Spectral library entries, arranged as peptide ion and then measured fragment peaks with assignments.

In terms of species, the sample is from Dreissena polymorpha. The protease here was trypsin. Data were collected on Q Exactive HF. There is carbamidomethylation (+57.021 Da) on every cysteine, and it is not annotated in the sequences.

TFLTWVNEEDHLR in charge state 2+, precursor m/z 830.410
120.081	14	immonium F
129.102	4	?
136.075	6	?
159.092	18	immonium W
175.119	17	y1
187.086	3	?
187.143	3	internal-LT-CO
215.138	14	internal-LT
221.128	100	a2
233.164	3	?
249.123	94	b2
249.153	3	?
258.160	9	?
260.138	9	internal-TW-CO
288.135	15	internal-TW
288.204	7	y2
344.196	8	b3-H2O
362.207	18	b3
383.208	4	?
408.235	3	y3-NH3
425.262	55	y3
445.245	12	b4-H2O
463.257	14	b4
540.291	11	y4
631.323	10	b5-H2O
649.804	5	y10++
669.334	14	y5
798.374	14	y6
894.411	3	y7-H2O
895.384	10	y7-NH3
912.417	73	y7
993.460	3	?
994.462	10	y8-NH3
1011.482	88	y8
1180.541	3	y9-NH3
1197.563	60	y9
1281.579	7	y10-NH3
1298.612	55	y10
1393.670	3	?
1411.698	15	y11
Certainty: 99%

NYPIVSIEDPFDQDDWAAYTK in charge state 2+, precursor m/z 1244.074
183.149	55	internal-PI-CO
204.086	13	?
211.144	73	internal-PI
248.160	13	y2
250.118	46	a2
278.113	23	b2
282.217	8	?
310.212	50	internal-PIV
358.135	10	?
360.154	8	internal-DPF
375.166	51	b3
379.234	28	?
393.254	9	?
397.245	23	internal-PIVS
411.224	17	y3
471.225	14	b4-NH3
482.260	21	y4
488.259	13	?
492.315	11	?
553.298	19	y5
559.323	9	a5
587.320	14	b5
603.241	15	internal-PFDQD
718.268	17	internal-PFDQDD
739.377	32	y6
754.400	19	?
854.404	19	y7
969.438	11	y8
1046.418	9	?
1080.464	10	y9-NH3
1097.492	21	y9
1212.519	15	y10
1456.638	100	y12
1571.666	27	y13
1682.684	9	y14-H2O
1700.711	26	y14
1813.806	12	y15
1814.786	9	?
1900.835	31	y16
1999.895	13	y17
Certainty: 99%

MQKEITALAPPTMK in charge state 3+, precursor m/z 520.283
129.102	22	y1-H2O
130.086	9	y1-NH3
141.102	7	internal-AP-CO
143.118	28	?
147.113	12	y1
149.074	5	?
155.081	6	?
157.134	11	internal-AL-CO
167.055	6	?
169.097	8	internal-AP
171.113	32	?
185.129	9	internal-AL
260.105	10	b2
268.165	12	?
278.152	12	y2
287.156	24	y5++
296.160	6	internal-PPT
299.061	15	?
369.728	5	?
378.734	45	?
379.196	6	y3
396.259	8	?
427.201	5	internal-PPTM
445.209	16	?
458.240	6	y4-H2O
476.253	29	y4
477.318	7	?
495.329	8	?
517.241	9	b4
543.310	6	?
555.294	12	y5-H2O
573.306	100	y5
610.355	12	?
628.364	7	?
644.342	30	y6
659.408	10	?
756.461	64	?
802.410	14	b7
828.459	7	y8
869.538	6	?
Certainty: 99%

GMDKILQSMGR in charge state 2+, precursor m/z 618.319
86.097	66	immonium L/I
101.071	11	immonium Q
102.055	13	?
110.072	24	?
113.071	12	?
120.081	36	?
127.087	14	?
129.102	100	?
130.086	12	?
136.076	27	?
143.082	7	?
143.118	14	?
147.113	19	?
154.050	15	?
159.092	10	?
161.074	8	a2
171.077	11	?
171.112	14	?
175.119	25	y1
187.144	7	?
197.128	8	?
201.123	9	?
213.102	12	?
226.119	20	?
228.134	8	?
235.075	12	?
244.129	27	?
418.265	11	?
450.214	10	y4
466.772	8	y8++
545.277	13	b5
578.271	16	y5
610.296	11	?
691.354	58	y6
725.315	13	?
804.440	34	y7
838.403	17	?
966.457	14	?
983.587	8	?
1047.552	7	?
Certainty: 90%

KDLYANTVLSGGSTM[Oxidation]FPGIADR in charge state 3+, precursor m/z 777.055
173.128	5	internal-TV-CO
175.119	38	y1
201.122	5	internal-TV
233.165	8	?
244.130	6	b2
261.159	8	?
267.114	6	?
274.186	7	?
314.674	14	y6++
315.171	9	?
361.183	18	y3
394.700	5	b7-H2O++
454.230	5	internal-PGIAD
474.266	6	y4
520.276	5	b4
531.289	19	y5
591.315	8	b5
611.318	5	y6-NH3
628.341	100	y6
705.354	11	b6
775.409	41	y7
779.370	6	?
788.390	11	b7-H2O
806.409	17	b7
858.447	14	y8-CH4SO
887.457	5	b8-H2O
888.451	8	b8-NH3
892.447	6	?
905.471	21	b8
922.440	12	y8
959.492	11	y9-CH4SO
1018.562	13	b9
1019.552	7	?
1023.495	6	y9
1046.511	7	?
1048.484	6	?
1160.570	10	y12-CH4SO
1247.600	15	y13-CH4SO
1311.609	6	y13
1360.684	8	y14-CH4SO
Certainty: 99%

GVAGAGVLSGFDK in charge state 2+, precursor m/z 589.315
84.081	10	immonium K-NH3
86.097	18	immonium L/I
101.071	5	internal-AG-CO
110.071	4	?
120.081	10	immonium F
129.066	11	internal-AG
129.102	100	a2
130.086	5	y1-NH3
136.076	5	?
147.112	10	y1
155.082	5	?
155.118	5	?
157.097	57	b2
175.119	4	?
183.113	16	internal-LS-H2O
186.088	4	internal-GAG
201.124	6	internal-LS
212.861	6	?
228.134	9	b3
240.134	5	?
244.166	4	?
254.150	6	?
257.124	15	internal-AGAG
257.161	13	a4
262.140	15	y2
285.155	9	b4
311.172	6	?
328.197	17	a5
356.192	7	b5
407.156	5	internal-SGFD
409.206	7	y3
466.229	19	y4
520.242	3	?
553.261	32	y5
666.344	34	y6
765.420	7	y7
822.435	29	y8
893.476	9	y9
950.495	23	y10
1021.531	17	y11
Certainty: 99%